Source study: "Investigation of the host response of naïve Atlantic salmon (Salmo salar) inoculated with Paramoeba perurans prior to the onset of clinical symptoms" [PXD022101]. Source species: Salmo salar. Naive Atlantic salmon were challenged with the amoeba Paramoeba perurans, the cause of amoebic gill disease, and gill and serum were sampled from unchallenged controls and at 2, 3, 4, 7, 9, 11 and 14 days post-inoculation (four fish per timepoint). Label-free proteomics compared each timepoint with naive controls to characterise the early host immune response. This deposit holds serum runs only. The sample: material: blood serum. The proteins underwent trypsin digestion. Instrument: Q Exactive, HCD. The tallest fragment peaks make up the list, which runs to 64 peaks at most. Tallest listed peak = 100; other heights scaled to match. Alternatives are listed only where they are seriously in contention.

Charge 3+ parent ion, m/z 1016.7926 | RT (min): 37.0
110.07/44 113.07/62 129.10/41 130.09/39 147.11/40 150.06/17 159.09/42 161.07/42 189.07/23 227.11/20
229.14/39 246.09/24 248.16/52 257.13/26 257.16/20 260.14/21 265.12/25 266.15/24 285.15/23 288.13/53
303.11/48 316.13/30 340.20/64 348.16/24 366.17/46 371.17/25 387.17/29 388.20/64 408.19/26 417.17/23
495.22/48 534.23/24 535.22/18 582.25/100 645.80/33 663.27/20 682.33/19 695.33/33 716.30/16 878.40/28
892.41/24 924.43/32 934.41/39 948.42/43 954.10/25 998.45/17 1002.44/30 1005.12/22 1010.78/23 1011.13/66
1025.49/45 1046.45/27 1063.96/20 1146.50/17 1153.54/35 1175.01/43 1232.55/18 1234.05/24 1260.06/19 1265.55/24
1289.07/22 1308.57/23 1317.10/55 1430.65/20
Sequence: GMGGLGGGLGSLGGGDFTSTGHQTTQISSC(cam)TK plus a sodium ion in place of a proton (+21.982 Da), site not determined (strong)
Protein: Fibrinogen alpha chain (LOC106578169, A0A1S3N9Y0) | Residues: 337-368 | Organism: Salmo salar
Matched peaks: immonium H 110.07, y1-H2O 129.10, y1-NH3 130.09, y1 147.11, a2 161.07, b2 189.07, b3 246.09, y2 248.16, internal GGLG 285.15, b4 303.11, y3 408.19, y4 495.22, y5 582.25, y11²⁺ 645.80, b9-H2O 682.33, y6 695.33, y16²⁺ 892.41, y8 924.43, b22²⁺ 948.42, y30³⁺ 954.10, parent-H2O³⁺ 1010.78, parent-NH3³⁺ 1011.13, y9 1025.49, y20²⁺ 1046.45, y22²⁺ 1146.50, y10 1153.54, y23²⁺ 1175.01, b27²⁺ 1234.05, y25²⁺ 1260.06, b16 1265.55, y27-NH3²⁺ 1308.57, y27²⁺ 1317.10, y30²⁺ 1430.65